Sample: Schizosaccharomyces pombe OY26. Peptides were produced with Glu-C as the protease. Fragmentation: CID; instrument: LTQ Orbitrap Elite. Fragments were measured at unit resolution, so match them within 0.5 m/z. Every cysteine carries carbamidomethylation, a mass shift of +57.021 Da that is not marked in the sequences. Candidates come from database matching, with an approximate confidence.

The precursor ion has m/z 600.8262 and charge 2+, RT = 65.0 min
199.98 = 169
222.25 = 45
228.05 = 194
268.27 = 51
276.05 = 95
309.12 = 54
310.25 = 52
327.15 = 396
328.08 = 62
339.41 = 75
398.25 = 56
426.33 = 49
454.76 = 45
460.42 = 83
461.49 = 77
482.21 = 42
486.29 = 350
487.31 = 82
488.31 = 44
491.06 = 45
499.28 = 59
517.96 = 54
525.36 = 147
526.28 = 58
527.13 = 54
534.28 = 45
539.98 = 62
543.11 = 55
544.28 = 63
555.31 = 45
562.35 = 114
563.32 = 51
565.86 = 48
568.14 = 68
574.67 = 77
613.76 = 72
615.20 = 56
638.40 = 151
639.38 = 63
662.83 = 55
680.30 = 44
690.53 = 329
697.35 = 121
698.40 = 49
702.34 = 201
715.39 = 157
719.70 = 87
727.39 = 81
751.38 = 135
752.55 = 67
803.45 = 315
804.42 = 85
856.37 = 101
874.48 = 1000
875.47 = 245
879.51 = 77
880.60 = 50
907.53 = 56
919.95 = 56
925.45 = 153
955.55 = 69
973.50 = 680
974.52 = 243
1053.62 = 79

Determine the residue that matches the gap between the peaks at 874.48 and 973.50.
Gap: 99.02 | Match: valine (V) | Residue mass: 99.07

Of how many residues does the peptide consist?
11 residues in total.

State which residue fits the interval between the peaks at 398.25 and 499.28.
A gap of 101.03 fits threonine (T), residue mass 101.05.

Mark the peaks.
276.05,y2
486.29,y4
702.34,y6
803.45,y7
874.48,y8
973.50,y9
228.05,b2
327.15,b3
398.25,b4
499.28,b5
715.39,b7
925.45,b9
1053.62,b10
856.37,y8-H2O
955.55,y9-H2O
309.12,b3-H2O
482.21,b5-NH3
697.35,b7-H2O
907.53,b9-H2O
199.98,a2
487.31,y4+i
804.42,y7+i
875.47,y8+i
974.52,y9+i

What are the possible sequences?
NLVATSEPLKE
Posterior probability: 99%

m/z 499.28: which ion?
m/z: 499.28 | Ion: b5 | Description: the first 5 residues (NLVAT), charge 1+